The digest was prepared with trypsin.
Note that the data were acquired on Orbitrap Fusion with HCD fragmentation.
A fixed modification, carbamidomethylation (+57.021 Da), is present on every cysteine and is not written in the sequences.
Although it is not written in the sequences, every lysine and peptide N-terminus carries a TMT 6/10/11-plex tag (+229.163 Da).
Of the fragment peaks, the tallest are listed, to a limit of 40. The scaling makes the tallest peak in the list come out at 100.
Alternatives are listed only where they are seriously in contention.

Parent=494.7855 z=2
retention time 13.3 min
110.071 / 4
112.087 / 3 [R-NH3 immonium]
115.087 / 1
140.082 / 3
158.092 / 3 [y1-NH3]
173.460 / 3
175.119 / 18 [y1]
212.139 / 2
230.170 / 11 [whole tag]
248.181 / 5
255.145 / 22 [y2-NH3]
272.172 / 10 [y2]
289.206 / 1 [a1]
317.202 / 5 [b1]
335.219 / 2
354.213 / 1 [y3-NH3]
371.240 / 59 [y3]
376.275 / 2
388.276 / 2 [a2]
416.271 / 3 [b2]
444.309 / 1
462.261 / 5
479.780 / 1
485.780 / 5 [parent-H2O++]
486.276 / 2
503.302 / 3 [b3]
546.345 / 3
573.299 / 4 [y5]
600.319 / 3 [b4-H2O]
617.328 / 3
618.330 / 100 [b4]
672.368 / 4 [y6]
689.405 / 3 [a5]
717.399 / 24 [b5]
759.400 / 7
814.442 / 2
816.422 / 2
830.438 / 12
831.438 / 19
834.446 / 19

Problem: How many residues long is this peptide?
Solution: A total of 7 residues.

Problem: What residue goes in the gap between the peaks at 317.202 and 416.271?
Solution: Gap of 99.069 observed, consistent with residue mass 99.068 for valine (V).

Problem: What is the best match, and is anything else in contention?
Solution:
* SVSDVPR, probability 99%